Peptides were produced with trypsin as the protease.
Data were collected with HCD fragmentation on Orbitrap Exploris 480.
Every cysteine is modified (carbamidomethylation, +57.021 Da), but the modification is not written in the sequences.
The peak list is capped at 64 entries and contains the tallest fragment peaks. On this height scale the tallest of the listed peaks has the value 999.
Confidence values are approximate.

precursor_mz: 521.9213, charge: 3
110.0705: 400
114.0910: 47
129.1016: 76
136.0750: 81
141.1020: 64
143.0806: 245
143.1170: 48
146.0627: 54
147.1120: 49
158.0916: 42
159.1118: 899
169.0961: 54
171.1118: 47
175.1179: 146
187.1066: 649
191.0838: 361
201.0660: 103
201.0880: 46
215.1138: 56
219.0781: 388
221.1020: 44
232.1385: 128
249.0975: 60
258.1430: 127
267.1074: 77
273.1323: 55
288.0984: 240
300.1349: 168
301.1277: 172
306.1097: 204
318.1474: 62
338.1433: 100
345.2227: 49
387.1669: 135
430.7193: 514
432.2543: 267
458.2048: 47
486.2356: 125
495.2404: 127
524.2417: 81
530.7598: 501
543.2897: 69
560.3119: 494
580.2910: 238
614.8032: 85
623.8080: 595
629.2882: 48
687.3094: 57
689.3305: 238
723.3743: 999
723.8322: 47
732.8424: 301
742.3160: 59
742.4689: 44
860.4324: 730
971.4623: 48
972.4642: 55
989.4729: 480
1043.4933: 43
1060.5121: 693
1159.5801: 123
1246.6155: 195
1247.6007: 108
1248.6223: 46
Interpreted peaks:
ion	m/z
imm(H)	110.0705
imm(Y)	136.0750
internal VA-CO	143.1170
y1-NH3	158.0916
a2	159.1118
b2-H2O	169.0961
internal VA	171.1118
y1	175.1179
b2	187.1066
internal SM-CO	191.0838
internal SM-H2O	201.0660
internal AE	201.0880
y2-NH3	215.1138
internal SM	219.0781
y2	232.1385
internal EH-H2O	249.0975
internal SVA	258.1430
internal EH	267.1074
internal HY-CO	273.1323
internal SMS-H2O	288.0984
b3-H2O	300.1349
internal HY	301.1277
internal SMS	306.1097
b3	318.1474
internal AEH	338.1433
y3	345.2227
b4-H2O	387.1669
y7++	430.7193
y4	432.2543
b5-H2O	486.2356
y8++	495.2404
y9++	530.7598
y5-NH3	543.2897
y5	560.3119
y10++	580.2910
y11-H2O++	614.8032
y11++	623.8080
y12++	689.3305
y6	723.3743
y13-H2O++	723.8322
y13++	732.8424
y7	860.4324
y8-H2O	971.4623
y8-H2O 13C	972.4642
y8	989.4729
y9-NH3	1043.4933
y9	1060.5121
y10	1159.5801
y11	1246.6155
Rank 1: VSMSVAEHYQSLGR
Posterior probability: 99%
Also possible: none
Modifications: none | Chemical formula: C66H106N20O22S | Intensity explained: 92% | Bonds covered: 13 of 13 | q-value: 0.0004 | Precursor neutral mass: 1562.742 Da